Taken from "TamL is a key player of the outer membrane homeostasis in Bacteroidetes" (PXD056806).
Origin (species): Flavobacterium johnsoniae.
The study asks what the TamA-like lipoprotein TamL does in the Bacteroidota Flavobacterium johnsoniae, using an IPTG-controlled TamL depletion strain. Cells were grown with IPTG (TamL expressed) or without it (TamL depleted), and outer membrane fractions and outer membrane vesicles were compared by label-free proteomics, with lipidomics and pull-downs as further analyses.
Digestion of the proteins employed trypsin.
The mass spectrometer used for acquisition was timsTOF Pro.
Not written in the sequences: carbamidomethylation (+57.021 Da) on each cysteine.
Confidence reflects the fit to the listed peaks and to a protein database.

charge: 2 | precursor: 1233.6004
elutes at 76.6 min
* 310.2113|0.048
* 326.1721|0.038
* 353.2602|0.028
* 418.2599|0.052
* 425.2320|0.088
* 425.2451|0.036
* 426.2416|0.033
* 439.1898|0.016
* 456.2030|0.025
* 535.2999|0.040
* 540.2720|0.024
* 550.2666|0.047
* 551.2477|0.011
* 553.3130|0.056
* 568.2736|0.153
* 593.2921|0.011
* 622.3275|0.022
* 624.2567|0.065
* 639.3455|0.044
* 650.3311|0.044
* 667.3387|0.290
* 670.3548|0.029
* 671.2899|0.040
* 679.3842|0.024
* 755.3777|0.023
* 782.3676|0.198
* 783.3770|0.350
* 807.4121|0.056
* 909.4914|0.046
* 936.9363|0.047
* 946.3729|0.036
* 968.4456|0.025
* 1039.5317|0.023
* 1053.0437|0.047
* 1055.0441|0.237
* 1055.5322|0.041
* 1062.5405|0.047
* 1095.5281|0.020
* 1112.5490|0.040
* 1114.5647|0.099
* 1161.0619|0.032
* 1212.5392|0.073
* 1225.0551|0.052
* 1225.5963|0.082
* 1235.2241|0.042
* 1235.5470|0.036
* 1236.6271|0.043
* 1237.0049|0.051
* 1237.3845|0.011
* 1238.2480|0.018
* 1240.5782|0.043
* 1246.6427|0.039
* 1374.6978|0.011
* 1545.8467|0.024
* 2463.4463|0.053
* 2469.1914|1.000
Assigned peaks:
- 310.2113: internal PIV
- 326.1721: internal DPI
- 418.2599: y4
- 550.2666: b6-H2O
- 551.2477: b6-NH3
- 568.2736: b6
- 639.3455: a7
- 667.3387: b7
- 679.3842: y6
- 782.3676: b8
- 1039.5317: y9
- 1055.0441: y19 2+
- 1112.5490: y20 2+
Putative IDs:
1. GNADPIVDPSQFSVMQTNFGITK | 90%
Calculated monoisotopic mass: 2465.1897 Da
Explained intensity: 29%
Organism: Flavobacterium johnsoniae
Observed mass: 2465.186 Da